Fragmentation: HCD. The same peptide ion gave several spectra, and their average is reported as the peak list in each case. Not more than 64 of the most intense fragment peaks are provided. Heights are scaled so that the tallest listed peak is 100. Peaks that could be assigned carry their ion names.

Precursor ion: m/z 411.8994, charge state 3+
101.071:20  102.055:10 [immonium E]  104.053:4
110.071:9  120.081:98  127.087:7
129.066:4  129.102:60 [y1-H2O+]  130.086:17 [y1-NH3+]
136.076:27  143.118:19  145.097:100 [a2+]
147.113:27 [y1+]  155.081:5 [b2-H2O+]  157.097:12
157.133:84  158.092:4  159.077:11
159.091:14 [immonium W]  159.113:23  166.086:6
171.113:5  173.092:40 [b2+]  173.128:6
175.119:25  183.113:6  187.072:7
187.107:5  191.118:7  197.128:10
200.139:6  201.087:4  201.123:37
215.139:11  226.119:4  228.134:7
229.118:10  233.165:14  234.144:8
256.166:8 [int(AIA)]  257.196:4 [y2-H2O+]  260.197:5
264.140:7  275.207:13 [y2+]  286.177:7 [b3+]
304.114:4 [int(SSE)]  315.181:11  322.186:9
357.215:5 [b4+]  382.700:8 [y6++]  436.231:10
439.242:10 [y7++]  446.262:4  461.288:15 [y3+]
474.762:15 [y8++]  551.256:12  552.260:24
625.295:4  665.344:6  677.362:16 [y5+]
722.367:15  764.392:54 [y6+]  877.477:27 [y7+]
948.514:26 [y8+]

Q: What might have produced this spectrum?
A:
- TAIALSSEWKK - very strong, 99%

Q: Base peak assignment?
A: Peak m/z 145.097 -> a2+: the first 2 residues (TA), charge 1+, minus CO.